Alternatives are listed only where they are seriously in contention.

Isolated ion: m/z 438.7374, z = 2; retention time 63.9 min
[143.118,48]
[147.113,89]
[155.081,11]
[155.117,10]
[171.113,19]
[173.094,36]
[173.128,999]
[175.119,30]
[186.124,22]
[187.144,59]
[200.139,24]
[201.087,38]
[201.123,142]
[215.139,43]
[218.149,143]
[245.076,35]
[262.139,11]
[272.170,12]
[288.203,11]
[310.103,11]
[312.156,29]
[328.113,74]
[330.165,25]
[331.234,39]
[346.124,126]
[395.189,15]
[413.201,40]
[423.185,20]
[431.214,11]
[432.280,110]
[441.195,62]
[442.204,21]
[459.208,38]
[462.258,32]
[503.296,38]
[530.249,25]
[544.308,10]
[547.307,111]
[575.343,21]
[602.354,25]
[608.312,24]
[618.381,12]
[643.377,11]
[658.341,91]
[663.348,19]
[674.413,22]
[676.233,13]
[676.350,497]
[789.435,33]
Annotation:
mz,ion
147.113,y(1)
173.128,a(2)
187.144,internal TL-CO
200.139,y(2)-H2O
201.123,b(2)
215.139,internal TL
218.149,y(2)
245.076,internal ED
312.156,b(3)-H2O
328.113,internal EDT-H2O
330.165,b(3)
331.234,y(3)
346.124,internal EDT
432.280,y(4)
459.208,internal LEDT
547.307,y(5)
658.341,y(6)-H2O
676.350,y(6)
789.435,y(7)
Peptide call: SLEDTLAK
Conf.: high
Not ruled out: none
Modifications: none; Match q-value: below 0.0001; Source protein: RIP metalloprotease RseP (B9G79_00735, A0A1Z3N3Y7)

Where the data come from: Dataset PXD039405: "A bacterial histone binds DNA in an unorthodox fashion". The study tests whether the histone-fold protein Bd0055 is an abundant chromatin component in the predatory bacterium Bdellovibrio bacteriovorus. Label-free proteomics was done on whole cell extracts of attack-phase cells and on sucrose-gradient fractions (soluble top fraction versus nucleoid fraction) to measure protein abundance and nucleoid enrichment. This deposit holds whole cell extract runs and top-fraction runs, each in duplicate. Sample details: organism: Bdellovibrio bacteriovorus; material: cells; extract: whole cell extract; method: Q Exactive, HCD, 120 min gradient. Proteolysis: trypsin. The data were collected using HCD fragmentation.